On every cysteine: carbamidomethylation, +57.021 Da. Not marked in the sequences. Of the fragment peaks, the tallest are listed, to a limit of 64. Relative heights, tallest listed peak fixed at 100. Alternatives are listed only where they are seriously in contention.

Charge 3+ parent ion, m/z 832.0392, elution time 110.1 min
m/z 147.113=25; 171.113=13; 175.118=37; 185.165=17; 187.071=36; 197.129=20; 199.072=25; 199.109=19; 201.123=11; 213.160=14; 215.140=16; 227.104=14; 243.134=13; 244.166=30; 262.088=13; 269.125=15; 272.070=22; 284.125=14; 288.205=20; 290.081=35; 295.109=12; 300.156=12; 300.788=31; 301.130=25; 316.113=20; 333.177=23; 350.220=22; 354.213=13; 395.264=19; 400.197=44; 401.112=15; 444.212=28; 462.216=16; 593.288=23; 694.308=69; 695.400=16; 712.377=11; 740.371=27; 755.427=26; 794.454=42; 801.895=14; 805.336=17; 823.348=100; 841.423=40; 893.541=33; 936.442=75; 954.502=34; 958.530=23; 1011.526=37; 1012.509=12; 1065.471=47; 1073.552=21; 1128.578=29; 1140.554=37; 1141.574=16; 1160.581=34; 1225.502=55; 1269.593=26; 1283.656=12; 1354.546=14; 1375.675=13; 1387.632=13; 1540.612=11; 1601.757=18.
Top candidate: VIHNEFTLGEECELETMT(fo)GEK
P(correct): 85%
Modified residues: formylation on T18; Formula: C105H164N26O40S2; Matched intensity: 58%; Bond coverage: 15 of 20; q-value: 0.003; Protein's organism: Rattus norvegicus
Ion assignments:
m/z 147.113: y1
m/z 171.113: int(LG)
m/z 185.165: a2
m/z 187.071: int(GE)
m/z 197.129: int(TL-H2O)
m/z 213.160: b2
m/z 215.140: int(TL)
m/z 243.134: int(EL)
m/z 262.088: int(EC-CO)
m/z 272.070: int(EC-H2O)
m/z 290.081: int(EC)
m/z 300.156: int(LGE)
m/z 316.113: int(GEE)
m/z 333.177: y3
m/z 350.220: b3
m/z 444.212: y4-H2O
m/z 462.216: y4
m/z 694.308: y6
m/z 712.377: a6
m/z 740.371: b6
m/z 805.336: y7-H2O
m/z 823.348: y7
m/z 841.423: b7
m/z 936.442: y8
m/z 954.502: b8
m/z 1011.526: b9
m/z 1065.471: y9
m/z 1140.554: b10
m/z 1225.502: y10
m/z 1269.593: b11
m/z 1354.546: y11
m/z 1540.612: y13

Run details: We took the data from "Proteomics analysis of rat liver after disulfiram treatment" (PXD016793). The sample analysed here came from Rattus norvegicus. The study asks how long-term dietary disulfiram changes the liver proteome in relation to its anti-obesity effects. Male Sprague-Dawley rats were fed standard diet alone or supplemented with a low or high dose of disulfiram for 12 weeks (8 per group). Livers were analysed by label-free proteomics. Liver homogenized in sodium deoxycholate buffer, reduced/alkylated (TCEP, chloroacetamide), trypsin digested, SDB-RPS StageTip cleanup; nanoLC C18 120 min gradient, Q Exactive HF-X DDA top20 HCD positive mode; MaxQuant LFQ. Sample details: strain: Sprague-Dawley; material: liver; treatment: disulfiram; dose: 100 mg/kg body weight; medium: standard diet; time: 12 weeks. The proteins were cleaved with trypsin. Fragmentation method: HCD.